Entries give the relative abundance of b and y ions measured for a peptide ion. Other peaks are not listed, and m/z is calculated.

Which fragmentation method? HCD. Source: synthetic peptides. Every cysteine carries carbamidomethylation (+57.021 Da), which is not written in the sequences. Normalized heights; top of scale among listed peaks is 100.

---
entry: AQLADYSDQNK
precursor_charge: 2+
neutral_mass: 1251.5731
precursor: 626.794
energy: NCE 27
mass_to_charge: [147.1128, 200.1030, 261.1557, 313.1870, 384.2242, 389.2143, 499.2511, 504.2412, 527.2460, 591.2733, 662.3144, 754.3366, 869.3635, 940.4007, 1053.4847]
intensity: [1, 100, 5, 32, 6, 6, 3, 6, 4, 19, 1, 20, 37, 59, 65]
annotation: ["y1", "b2", "y2", "b3", "b4", "y3", "b5", "y4", "y9²⁺", "y5", "b6", "y6", "y7", "y8", "y9"]

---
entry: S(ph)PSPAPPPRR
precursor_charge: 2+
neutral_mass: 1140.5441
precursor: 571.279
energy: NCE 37
mass_to_charge: [175.1190, 265.0584, 311.6928, 395.7378, 439.2538, 487.7802, 525.3256, 622.3784, 693.4155, 790.4683]
intensity: [48, 15, 63, 75, 41, 100, 13, 44, 9, 41]
annotation: ["y1", "b2", "y5²⁺", "y7²⁺", "y8²⁺", "y9²⁺", "y4", "y5", "y6", "y7"]

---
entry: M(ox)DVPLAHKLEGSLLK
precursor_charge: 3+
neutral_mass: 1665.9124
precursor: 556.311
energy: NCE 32
mass_to_charge: [147.1128, 260.1969, 263.0696, 362.1380, 444.2816, 512.8111, 517.3344, 548.3297, 604.8717, 646.3770, 653.3981, 702.9323, 704.3687, 759.4611, 760.4457, 887.5560, 1024.6150, 1095.6521]
intensity: [14, 6, 23, 24, 3, 8, 5, 13, 7, 6, 100, 11, 1, 12, 10, 7, 4, 3]
annotation: ["y1", "y2", "b2", "b3", "y8²⁺", "y9²⁺", "y5", "y10²⁺", "y11²⁺", "y6", "y12²⁺", "y13²⁺", "b13²⁺", "y7", "y14²⁺", "y8", "y9", "y10"]

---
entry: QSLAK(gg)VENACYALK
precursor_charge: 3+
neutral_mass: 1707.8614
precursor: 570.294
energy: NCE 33
mass_to_charge: [147.1128, 216.0979, 260.1969, 329.1819, 331.2340, 400.2191, 494.2973, 642.3569, 654.3279, 655.3321, 690.8506, 725.3651, 839.4080, 968.4506, 1067.5190]
intensity: [45, 15, 30, 9, 35, 13, 40, 8, 61, 33, 10, 66, 100, 71, 41]
annotation: ["y1", "b2", "y2", "b3", "y3", "b4", "y4", "b5", "y5", "y10²⁺", "y11²⁺", "y6", "y7", "y8", "y9"]

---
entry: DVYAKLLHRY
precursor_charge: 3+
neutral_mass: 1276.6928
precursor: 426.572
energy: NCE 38
mass_to_charge: [182.0812, 215.1026, 238.1242, 294.6663, 338.1823, 351.2083, 378.1660, 415.2558, 450.7743, 475.2412, 532.3060, 588.3253, 701.4093, 829.5043, 900.5414]
intensity: [1, 9, 4, 3, 16, 3, 2, 20, 16, 54, 8, 93, 100, 29, 15]
annotation: ["y1", "b2", "y3²⁺", "y4²⁺", "y2", "y5²⁺", "b3", "y6²⁺", "y7²⁺", "y3", "y8²⁺", "y4", "y5", "y6", "y7"]

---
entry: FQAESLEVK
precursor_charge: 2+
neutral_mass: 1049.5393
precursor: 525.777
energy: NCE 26
mass_to_charge: [147.1128, 246.1812, 276.1343, 347.1714, 375.2238, 452.2427, 488.3079, 575.3399, 704.3825, 775.4196, 903.4782]
intensity: [4, 7, 46, 6, 3, 4, 2, 9, 15, 100, 5]
annotation: ["y1", "y2", "b2", "b3", "y3", "y8²⁺", "y4", "y5", "y6", "y7", "y8"]

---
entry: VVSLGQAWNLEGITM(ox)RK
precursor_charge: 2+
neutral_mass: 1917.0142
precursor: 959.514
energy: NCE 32
mass_to_charge: [147.1128, 199.1441, 286.1761, 303.2139, 399.2602, 450.2493, 456.2816, 539.2897, 551.2970, 584.3402, 632.3293, 655.3774, 664.3810, 667.8479, 721.4025, 731.8772, 760.3879, 816.9299, 841.4567, 850.4451, 860.4460, 886.4616, 909.9802, 955.4996, 963.5292, 1068.5836, 1077.5721, 1254.6477, 1263.6514, 1334.6885, 1367.7318, 1462.7471, 1519.7686, 1632.8527, 1719.8846]
intensity: [16, 82, 100, 14, 8, 18, 10, 12, 54, 16, 8, 30, 8, 8, 82, 10, 30, 22, 10, 54, 54, 6, 8, 10, 38, 8, 66, 8, 66, 48, 2, 12, 38, 4, 12]
annotation: ["y1", "b2", "b3", "y2", "b4", "y3", "b5", "y9²⁺", "y4", "b6", "y10²⁺", "b7", "y5", "y11²⁺", "y6", "y12²⁺", "y13²⁺", "y14²⁺", "b8", "y7", "y15²⁺", "b16²⁺", "y16²⁺", "b9", "y8", "b10", "y9", "b12", "y10", "y11", "b13", "y12", "y13", "y14", "y15"]

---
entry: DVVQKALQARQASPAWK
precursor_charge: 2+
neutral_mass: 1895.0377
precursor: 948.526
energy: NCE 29
mass_to_charge: [147.1128, 215.1026, 314.1711, 333.1921, 404.2292, 442.2296, 501.2820, 570.3246, 588.3140, 641.3617, 654.8727, 659.3511, 663.8675, 698.3888, 727.9150, 746.9152, 754.4457, 782.4337, 787.4097, 791.9443, 841.4785, 875.4734, 882.5043, 891.0127, 943.5108, 953.5414, 1014.5479, 1109.6426, 1142.6066, 1237.7012, 1255.6906, 1308.7383, 1326.7277, 1395.7703, 1454.8226]
intensity: [12, 49, 36, 58, 7, 16, 100, 7, 31, 41, 7, 7, 6, 11, 30, 10, 14, 56, 7, 43, 33, 57, 10, 40, 19, 4, 28, 9, 33, 7, 33, 19, 48, 34, 11]
annotation: ["y1", "b2", "b3", "y2", "y3", "b4", "y4", "b5", "y5", "b6", "b12²⁺", "y6", "y12²⁺", "b13²⁺", "y13²⁺", "b14²⁺", "b7", "b15²⁺", "y7", "y14²⁺", "y15²⁺", "b16²⁺", "b8", "y16²⁺", "y8", "b9", "y9", "b10", "y10", "b11", "y11", "b12", "y12", "b13", "y13"]

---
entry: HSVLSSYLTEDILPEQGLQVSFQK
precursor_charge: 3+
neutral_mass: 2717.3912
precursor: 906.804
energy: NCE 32
mass_to_charge: [147.1128, 225.0982, 275.1714, 324.1666, 422.2398, 437.2507, 444.2347, 494.7585, 509.2718, 524.2827, 608.3402, 611.3148, 630.8328, 687.3748, 736.3988, 774.3781, 849.4828, 887.4622, 906.5043, 988.5098, 1034.5629, 1117.5524, 1163.6055, 1232.5793, 1247.6575, 1260.6583, 1345.6635, 1373.7423, 1458.7474]
intensity: [14, 8, 11, 7, 21, 15, 10, 14, 37, 7, 16, 8, 32, 10, 21, 36, 7, 52, 100, 13, 11, 12, 7, 94, 5, 99, 34, 9, 27]
annotation: ["y1", "b2", "y2", "b3", "y3", "b4", "b8²⁺", "b9²⁺", "y4", "b5", "y5", "b6", "y11²⁺", "y12²⁺", "y6", "b7", "y7", "b8", "y8", "b9", "y9", "b10", "y10", "b11", "y22²⁺", "y11", "b12", "y12", "b13"]

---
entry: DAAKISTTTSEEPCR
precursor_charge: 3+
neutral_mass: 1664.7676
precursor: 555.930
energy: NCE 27
mass_to_charge: [175.1190, 187.0713, 216.6048, 258.1085, 335.1496, 345.6474, 386.2034, 389.1634, 394.7111, 432.2024, 439.6873, 499.2875, 553.2722, 561.2449, 586.3195, 687.3672, 690.2875, 704.8405, 740.3590, 777.3196, 788.4149, 878.3672, 889.4625, 976.4946, 979.4149, 1105.5371]
intensity: [10, 16, 17, 4, 3, 1, 7, 8, 1, 100, 6, 7, 1, 54, 5, 9, 40, 2, 5, 46, 10, 15, 4, 2, 1, 2]
annotation: ["y1", "b2", "y3²⁺", "b3", "y2", "y5²⁺", "b4", "y6²⁺", "b8²⁺", "y3", "y7²⁺", "b5", "b11²⁺", "y4", "b6", "b7", "y5", "y12²⁺", "y13²⁺", "y6", "b8", "y7", "b9", "b10", "y8", "b11"]

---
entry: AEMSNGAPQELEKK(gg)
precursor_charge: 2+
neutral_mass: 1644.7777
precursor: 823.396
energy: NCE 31
mass_to_charge: [201.0870, 332.1275, 389.2507, 419.1595, 493.2693, 518.2933, 590.2239, 614.3200, 631.3774, 657.8361, 661.2610, 723.3563, 760.4199, 985.5313, 1056.5684, 1113.5898, 1227.6328, 1314.6648, 1445.7053]
intensity: [22, 6, 13, 3, 9, 9, 3, 3, 8, 3, 3, 6, 8, 100, 12, 17, 12, 13, 2]
annotation: ["b2", "b3", "y2", "b4", "y7²⁺", "y3", "b6", "y10²⁺", "y4", "y11²⁺", "b7", "y12²⁺", "y5", "y7", "y8", "y9", "y10", "y11", "y12"]

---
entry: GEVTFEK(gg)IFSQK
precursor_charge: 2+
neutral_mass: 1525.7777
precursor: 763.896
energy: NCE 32
mass_to_charge: [147.1128, 187.0713, 275.1714, 286.1397, 362.2034, 387.1874, 509.2718, 534.2559, 570.8060, 621.3299, 622.3559, 663.2985, 670.8641, 735.3854, 864.4938, 905.4363, 993.5364, 1018.5204, 1140.6047, 1165.5887, 1241.6525, 1340.7208]
intensity: [29, 81, 18, 47, 70, 32, 92, 5, 17, 24, 55, 5, 7, 8, 65, 9, 89, 9, 100, 7, 85, 16]
annotation: ["y1", "b2", "y2", "b3", "y3", "b4", "y4", "b5", "y8²⁺", "y9²⁺", "y5", "b6", "y10²⁺", "y11²⁺", "y6", "b7", "y7", "b8", "y8", "b9", "y9", "y10"]